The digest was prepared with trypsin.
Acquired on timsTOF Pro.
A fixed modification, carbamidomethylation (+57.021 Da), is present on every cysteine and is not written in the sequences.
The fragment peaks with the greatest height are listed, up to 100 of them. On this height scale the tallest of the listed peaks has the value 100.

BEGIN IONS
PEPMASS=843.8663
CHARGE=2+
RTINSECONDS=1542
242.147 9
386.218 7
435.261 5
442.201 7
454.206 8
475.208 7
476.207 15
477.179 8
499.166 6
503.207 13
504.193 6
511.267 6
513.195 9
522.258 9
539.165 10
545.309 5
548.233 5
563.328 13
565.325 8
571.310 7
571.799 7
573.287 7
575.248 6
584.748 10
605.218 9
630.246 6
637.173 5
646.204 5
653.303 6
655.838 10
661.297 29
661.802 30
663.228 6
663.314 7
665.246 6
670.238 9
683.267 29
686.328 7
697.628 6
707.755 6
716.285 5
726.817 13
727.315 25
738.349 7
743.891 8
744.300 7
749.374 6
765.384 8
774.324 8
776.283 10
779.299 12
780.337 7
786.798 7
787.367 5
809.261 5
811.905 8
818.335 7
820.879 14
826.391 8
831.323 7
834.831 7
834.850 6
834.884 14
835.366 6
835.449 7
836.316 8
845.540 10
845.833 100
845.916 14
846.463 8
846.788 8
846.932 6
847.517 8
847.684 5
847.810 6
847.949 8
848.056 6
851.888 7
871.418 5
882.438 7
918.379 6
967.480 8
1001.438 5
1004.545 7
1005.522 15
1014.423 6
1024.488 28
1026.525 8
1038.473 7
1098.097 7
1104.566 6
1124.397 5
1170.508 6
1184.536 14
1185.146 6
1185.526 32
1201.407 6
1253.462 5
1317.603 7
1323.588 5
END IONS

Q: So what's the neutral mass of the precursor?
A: Evaluating 2 × (m/z − 1.00728) gives 1685.718 Da.

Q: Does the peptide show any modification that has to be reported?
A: None to report.

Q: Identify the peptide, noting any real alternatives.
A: SFMHCGTTSDQFLR (99%)

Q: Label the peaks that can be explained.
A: {"y3": 435.261, "a4": 475.208, "b4": 503.207, "y4": 563.328, "y11++": 661.297, "y11++ isotope": 661.802, "b5": 663.228, "y12++": 726.817, "y6": 765.384, "parent-H2O++": 834.850, "parent-NH3++": 835.366, "y8": 967.480, "y9": 1024.488, "b10": 1124.397, "y10": 1184.536}

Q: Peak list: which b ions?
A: b4, b5 and b10.